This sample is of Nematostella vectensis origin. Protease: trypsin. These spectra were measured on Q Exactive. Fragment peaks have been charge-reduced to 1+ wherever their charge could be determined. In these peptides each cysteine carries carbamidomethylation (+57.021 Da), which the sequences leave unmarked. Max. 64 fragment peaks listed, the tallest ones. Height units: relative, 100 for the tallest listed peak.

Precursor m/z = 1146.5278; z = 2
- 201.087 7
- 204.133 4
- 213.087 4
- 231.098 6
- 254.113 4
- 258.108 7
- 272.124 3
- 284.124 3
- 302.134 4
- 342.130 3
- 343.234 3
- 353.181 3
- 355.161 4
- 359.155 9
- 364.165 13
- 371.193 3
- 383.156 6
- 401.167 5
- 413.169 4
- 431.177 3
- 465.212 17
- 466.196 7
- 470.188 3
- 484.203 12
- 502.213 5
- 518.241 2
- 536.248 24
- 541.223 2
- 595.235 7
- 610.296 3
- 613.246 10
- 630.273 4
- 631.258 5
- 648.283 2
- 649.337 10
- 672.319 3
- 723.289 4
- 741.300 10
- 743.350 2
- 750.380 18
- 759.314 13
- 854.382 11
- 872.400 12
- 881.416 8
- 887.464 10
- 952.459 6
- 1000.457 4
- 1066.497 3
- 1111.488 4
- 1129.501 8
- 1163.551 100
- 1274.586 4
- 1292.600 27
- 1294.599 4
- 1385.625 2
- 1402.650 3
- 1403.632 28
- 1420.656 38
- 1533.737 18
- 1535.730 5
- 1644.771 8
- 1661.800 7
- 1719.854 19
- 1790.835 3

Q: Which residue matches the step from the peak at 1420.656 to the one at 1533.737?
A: Between the peaks lies a gap of 113.081, matching leucine or isoleucine (L/I), for which the residue mass is 113.084.

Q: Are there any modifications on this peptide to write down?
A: None.

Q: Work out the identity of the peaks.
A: y2 (204.133); y3 (364.165); y4 (465.212); y5 (536.248); y6 (649.337); y7 (750.380); y8 (881.416); y9 (952.459); y10 (1066.497); y11 (1163.551); y12 (1292.600); y13 (1420.656); y14 (1533.737); y15 (1661.800); y16 (1790.835); b2 (201.087); b3 (272.124); b4 (401.167); b5 (502.213); b6 (631.258); b7 (759.314); b8 (872.400); b9 (1000.457); b10 (1129.501); y5-H2O (518.241); y12-H2O (1274.586); y13-H2O (1402.650); y13-NH3 (1403.632); y15-NH3 (1644.771); b3-H2O (254.113); b4-H2O (383.156); b5-H2O (484.203); b6-H2O (613.246); b7-H2O (741.300); b8-H2O (854.382); b10-H2O (1111.488); internal-ET-H2O (213.087); internal-ET (231.098); internal-EQ (258.108); internal-AET-H2O (284.124); internal-AET (302.134); internal-EQI-H2O (353.181); internal-QEP (355.161); internal-TEQ (359.155); internal-EQI (371.193); internal-AETE (431.177)

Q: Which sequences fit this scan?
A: EAAETEQIQEPNAMTLATCGK
Posterior probability: 99%